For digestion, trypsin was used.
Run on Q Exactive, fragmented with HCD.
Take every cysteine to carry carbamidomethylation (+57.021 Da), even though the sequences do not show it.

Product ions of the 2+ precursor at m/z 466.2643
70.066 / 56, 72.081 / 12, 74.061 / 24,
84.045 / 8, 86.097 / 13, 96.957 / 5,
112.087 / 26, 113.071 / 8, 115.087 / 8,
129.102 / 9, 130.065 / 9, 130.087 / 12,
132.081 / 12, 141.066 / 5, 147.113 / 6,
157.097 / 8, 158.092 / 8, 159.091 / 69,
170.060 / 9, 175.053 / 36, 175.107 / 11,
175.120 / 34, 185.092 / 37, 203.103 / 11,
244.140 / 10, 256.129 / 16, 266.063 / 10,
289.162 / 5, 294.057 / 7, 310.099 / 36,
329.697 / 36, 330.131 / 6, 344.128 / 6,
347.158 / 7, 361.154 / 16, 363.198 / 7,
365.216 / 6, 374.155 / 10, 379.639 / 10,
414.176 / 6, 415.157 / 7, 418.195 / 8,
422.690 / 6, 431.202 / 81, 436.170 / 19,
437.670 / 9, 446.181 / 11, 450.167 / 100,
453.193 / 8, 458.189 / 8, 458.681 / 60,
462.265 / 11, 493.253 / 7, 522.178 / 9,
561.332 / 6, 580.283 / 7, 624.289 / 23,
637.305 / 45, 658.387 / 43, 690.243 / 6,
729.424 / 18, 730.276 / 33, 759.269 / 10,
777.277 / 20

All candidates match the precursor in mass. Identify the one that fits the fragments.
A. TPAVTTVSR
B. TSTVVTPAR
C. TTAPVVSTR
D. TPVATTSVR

The answer is C.

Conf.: very high, 99%
Peak assignments:
immonium P	70.066
immonium V	72.081
a1	74.061
immonium R-NH3	112.087
y1-NH3	158.092
a2	175.107
y1	175.120
b2-H2O	185.092
b2	203.103
b3-H2O	256.129
y6^2	329.697
y3	363.198
y7^2	365.216
y4	462.265
y5	561.332
y6	658.387
y7	729.424